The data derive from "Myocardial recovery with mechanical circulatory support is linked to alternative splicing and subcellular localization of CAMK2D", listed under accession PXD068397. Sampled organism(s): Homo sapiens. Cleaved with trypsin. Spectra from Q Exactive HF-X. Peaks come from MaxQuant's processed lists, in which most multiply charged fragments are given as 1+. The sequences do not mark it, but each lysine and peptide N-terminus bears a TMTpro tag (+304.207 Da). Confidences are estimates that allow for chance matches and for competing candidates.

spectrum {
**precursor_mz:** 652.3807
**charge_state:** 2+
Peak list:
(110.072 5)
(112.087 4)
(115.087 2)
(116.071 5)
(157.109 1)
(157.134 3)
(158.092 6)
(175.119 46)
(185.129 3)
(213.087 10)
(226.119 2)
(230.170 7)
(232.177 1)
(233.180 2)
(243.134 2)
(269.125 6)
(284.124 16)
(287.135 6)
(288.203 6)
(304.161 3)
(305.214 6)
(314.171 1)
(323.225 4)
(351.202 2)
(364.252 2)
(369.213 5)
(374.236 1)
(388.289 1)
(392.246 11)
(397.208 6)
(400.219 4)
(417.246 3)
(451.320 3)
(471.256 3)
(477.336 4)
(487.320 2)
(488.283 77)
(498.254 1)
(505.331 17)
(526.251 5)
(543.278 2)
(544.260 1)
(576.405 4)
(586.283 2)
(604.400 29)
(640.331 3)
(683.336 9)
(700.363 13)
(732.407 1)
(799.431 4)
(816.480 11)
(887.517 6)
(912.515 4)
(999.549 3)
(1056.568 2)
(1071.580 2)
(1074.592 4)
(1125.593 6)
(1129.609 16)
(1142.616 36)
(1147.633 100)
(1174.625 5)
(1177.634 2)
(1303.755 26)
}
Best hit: SLVPDALER
Confidence: 99%
Modifications: only the fixed ones
Chemical formula: C51[13C]7H99N13[15N]2O18
Precursor mass error: +0.0 ppm
Bond coverage: 7 of 8
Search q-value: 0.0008
Protein match: Serine racemase (SRR, Q9GZT4)
Protein positions: 66-74
Stretches of unproven order: P4-D5
Annotation: 175.12 y1, 304.16 y2, 417.25 y3, 488.28 y4, 700.36 y6, 799.43 y7, 400.22 y7++, 912.52 y8, 392.25 b1, 505.33 b2, 604.40 b3, 816.48 b5, 887.52 b6, 157.11 y1-H2O, 158.09 y1-NH3, 287.14 y2-NH3, 471.26 y4-NH3, 586.28 y5-NH3, 683.34 y6-NH3, 487.32 b2-H2O, 364.25 a1, 477.34 a2, 576.41 a3, 1303.76 p, 157.13 internal AL-CO, 185.13 internal AL, 213.09 internal PD, 243.13 internal LE, 284.12 internal PDA, 314.17 internal ALE, 397.21 internal PDAL, 526.25 internal PDALE, 112.09 immonium R-NH3, 305.21 cleaved tag